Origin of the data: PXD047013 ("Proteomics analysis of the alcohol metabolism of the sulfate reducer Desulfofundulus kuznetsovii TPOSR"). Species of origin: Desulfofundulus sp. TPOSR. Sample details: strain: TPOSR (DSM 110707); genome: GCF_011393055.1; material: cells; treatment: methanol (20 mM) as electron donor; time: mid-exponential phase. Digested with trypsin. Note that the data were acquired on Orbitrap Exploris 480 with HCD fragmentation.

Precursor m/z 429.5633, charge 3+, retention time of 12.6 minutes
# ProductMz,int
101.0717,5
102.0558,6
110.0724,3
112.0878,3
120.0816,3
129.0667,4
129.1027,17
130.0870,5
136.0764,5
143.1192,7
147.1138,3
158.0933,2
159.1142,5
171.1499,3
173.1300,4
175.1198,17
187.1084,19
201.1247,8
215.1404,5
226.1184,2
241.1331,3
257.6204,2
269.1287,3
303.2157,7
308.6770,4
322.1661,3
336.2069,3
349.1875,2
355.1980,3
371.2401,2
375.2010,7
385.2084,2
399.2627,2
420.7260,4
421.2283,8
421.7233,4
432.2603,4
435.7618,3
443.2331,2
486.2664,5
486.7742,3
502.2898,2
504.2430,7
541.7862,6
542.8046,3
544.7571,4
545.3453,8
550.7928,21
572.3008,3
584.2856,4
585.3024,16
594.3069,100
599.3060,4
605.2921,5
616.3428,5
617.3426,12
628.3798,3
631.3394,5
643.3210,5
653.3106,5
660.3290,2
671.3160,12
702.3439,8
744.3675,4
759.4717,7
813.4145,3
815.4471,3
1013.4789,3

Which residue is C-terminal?
Arginine, written R.

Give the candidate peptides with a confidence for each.
#1 VSERLPTEAER, probability 0.99

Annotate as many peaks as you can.
175.1198 (y1), 375.2010 (y3), 504.2430 (y4), 605.2921 (y5), 702.3439 (y6), 486.2664 (y8 2+), 550.7928 (y9 2+), 594.3069 (y10 2+), 187.1084 (b2), 158.0933 (y1-NH3), 541.7862 (y9-H2O 2+), 585.3024 (y10-H2O 2+), 159.1142 (a2), 102.0558 (immonium E), 112.0878 (immonium R-NH3)

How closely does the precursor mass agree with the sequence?
+4.2 ppm, based on a calculated m/z of 429.5615.

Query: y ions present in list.
y1, y3, y4, y5, y6, y8, y9 and y10.

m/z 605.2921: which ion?
m/z 605.2921 = y5; the last 5 residues (TEAER), charge 1+.